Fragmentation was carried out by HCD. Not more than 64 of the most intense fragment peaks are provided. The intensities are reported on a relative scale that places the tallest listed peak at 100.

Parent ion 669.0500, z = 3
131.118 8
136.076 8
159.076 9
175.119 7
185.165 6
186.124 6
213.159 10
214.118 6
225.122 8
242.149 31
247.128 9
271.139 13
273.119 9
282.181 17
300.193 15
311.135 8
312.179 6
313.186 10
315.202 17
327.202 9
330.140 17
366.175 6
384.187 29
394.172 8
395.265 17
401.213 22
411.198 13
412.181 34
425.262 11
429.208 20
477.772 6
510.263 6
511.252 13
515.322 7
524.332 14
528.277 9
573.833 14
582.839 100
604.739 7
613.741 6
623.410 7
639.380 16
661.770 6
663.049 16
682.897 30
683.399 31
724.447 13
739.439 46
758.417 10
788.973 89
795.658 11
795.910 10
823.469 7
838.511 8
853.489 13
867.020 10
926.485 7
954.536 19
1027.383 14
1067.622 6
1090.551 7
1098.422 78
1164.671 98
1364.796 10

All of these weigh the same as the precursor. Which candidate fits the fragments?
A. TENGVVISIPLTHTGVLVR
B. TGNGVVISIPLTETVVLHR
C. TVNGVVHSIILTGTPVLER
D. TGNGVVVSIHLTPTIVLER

Selected: B, TGNGVVISIPLTETVVLHR. Matched fragment ions of the b and y series: 1 for A, 23 for B, 1 for C and 11 for D.

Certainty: confident, 99%
Interpreted peaks:
159.076,b2+
175.119,y1+
185.165,internal VI-CO
213.159,internal VI
271.139,internal NGV
273.119,b3+
282.181,internal VIS-H2O
300.193,internal VIS
312.179,y2+
330.140,b4+
401.213,a5+
411.198,b5-H2O+
412.181,b5-NH3+
425.262,y3+
429.208,b5+
477.772,y8++
510.263,b6-H2O+
511.252,b6-NH3+
524.332,y4+
528.277,b6+
573.833,y10-H2O++
582.839,y10++
639.380,y11++
663.049,prec-H2O+++
682.897,y12++
683.399,y12++ 13C
724.447,y6+
739.439,y13++
788.973,y14++
823.469,b9-H2O+
838.511,y15++
853.489,y7+
867.020,y16++
954.536,y8+
1067.622,y9+
1164.671,y10+
1364.796,y12+